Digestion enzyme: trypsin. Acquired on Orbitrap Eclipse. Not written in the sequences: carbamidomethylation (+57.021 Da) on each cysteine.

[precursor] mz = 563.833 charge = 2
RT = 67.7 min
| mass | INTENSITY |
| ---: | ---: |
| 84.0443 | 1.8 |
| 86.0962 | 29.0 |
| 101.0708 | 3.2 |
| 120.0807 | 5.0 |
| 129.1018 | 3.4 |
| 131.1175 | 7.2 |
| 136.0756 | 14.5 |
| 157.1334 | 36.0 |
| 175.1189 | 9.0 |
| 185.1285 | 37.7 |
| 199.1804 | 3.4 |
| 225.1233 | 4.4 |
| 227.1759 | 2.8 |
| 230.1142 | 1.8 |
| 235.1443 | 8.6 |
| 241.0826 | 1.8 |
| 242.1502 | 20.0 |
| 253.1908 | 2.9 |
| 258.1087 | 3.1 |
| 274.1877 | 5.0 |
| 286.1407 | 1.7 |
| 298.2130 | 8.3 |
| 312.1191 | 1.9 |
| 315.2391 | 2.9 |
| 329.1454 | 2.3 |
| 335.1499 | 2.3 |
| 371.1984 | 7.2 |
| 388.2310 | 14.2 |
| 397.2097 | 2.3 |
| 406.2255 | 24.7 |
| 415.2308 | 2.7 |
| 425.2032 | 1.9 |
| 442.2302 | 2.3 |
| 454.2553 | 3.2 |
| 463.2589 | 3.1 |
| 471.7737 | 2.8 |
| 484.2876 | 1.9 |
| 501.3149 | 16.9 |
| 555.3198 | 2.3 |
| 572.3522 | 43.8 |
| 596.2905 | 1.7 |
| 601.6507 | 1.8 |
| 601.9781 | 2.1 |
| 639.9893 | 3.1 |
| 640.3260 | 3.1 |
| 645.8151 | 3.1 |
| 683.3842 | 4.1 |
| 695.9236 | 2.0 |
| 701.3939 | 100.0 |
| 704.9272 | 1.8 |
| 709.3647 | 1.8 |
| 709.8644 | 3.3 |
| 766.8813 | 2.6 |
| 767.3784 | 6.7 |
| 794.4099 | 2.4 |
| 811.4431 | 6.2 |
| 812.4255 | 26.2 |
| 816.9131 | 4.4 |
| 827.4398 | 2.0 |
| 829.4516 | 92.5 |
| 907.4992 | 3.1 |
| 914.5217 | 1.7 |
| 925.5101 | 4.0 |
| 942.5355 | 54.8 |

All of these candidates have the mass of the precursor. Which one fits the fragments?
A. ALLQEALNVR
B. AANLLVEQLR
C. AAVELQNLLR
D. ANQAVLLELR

The answer is A, ALLQEALNVR. For the b and y ions, the match counts are 13 for A, 1 for B, 3 for C and 1 for D.

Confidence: secure
Fragment assignments:
- 84.0443: E-18 immonium
- 86.0962: L/I immonium
- 101.0708: Q immonium
- 157.1334: a2
- 175.1189: y1
- 185.1285: b2
- 199.1804: internal LL-28
- 227.1759: internal LL
- 230.1142: internal QE-28
- 242.1502: internal LQ
- 258.1087: internal QE
- 274.1877: y2
- 298.2130: b3
- 329.1454: internal QEA
- 388.2310: y3
- 406.2255: y7-18^2
- 415.2308: y7^2
- 442.2302: internal LQEA
- 463.2589: y8-17^2
- 471.7737: y8^2
- 484.2876: y4-17
- 501.3149: y4
- 555.3198: b5
- 572.3522: y5
- 683.3842: y6-18
- 701.3939: y6
- 811.4431: y7-18
- 812.4255: y7-17
- 829.4516: y7
- 925.5101: y8-17
- 942.5355: y8